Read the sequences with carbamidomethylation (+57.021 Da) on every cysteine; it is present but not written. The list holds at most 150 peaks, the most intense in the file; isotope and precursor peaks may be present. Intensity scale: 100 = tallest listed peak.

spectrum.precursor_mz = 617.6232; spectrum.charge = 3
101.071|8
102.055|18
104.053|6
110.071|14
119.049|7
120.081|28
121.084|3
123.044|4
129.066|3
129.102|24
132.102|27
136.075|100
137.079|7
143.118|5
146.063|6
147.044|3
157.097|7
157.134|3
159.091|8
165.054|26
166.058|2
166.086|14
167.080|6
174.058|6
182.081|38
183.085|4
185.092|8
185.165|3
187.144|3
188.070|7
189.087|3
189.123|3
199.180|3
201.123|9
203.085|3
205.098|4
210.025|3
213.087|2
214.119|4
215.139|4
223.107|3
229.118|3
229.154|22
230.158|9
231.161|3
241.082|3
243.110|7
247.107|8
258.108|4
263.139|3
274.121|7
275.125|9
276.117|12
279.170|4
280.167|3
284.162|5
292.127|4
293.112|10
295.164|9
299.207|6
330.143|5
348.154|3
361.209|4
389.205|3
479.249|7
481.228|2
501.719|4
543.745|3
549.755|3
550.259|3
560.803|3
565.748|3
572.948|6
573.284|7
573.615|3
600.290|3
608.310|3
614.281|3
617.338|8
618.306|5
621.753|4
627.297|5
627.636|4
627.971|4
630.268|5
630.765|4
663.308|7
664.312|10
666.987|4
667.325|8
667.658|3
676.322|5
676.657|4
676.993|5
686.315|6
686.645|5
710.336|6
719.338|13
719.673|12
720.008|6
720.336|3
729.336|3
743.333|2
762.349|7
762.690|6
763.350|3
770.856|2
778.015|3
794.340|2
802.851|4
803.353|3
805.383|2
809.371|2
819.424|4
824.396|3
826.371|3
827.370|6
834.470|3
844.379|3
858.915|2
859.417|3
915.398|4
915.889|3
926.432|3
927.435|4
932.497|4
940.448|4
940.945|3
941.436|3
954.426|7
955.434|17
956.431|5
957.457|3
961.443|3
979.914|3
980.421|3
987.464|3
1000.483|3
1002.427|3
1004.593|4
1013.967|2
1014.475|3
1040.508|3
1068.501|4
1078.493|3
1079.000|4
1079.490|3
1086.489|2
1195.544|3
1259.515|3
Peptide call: [+42.0106]-MNQTDKNQQEIPSYL
ID confidence: very strong, 99%
Modifications: acetylation on the N-terminus | Chemical formula: C78H123N21O29S | Backbone bonds with an ion: 7 of 14 | Protein match: Transmembrane protein 263 (TMEM263, Q8WUH6) | Position in protein: 1-15 | Species: Homo sapiens | Observed mass: 1849.848 Da | Residues the ladder does not order: N2-Q8, P12-S13
Explained peaks: 132.10 y1+, 295.16 y2+, 479.25 y4+, 174.06 b1+, 1002.43 b8+, 501.72 b8++, 565.75 b9++, 1259.52 b10+, 630.27 b10++, 621.75 b10-NH3++, 146.06 a1+, 330.14 internal-PSY-H2O, 348.15 internal-PSY, 101.07 immonium Q, 102.06 immonium E, 104.05 immonium M, 136.08 immonium Y, 137.08 immonium Y isotope, 630.77 b10++ isotope

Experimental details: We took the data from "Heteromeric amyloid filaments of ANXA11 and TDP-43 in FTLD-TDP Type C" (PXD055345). This one is from Homo sapiens. Conditions of this sample: material: prefrontal cortex, sarkosyl-insoluble filament extract; clinical group: FTLD-TDP type C; extract: sarkosyl-insoluble, chymotrypsin digest; fraction: 2. Protein cleavage by chymotrypsin. Tandem mass spectra were obtained on Q Exactive Plus by means of HCD fragmentation.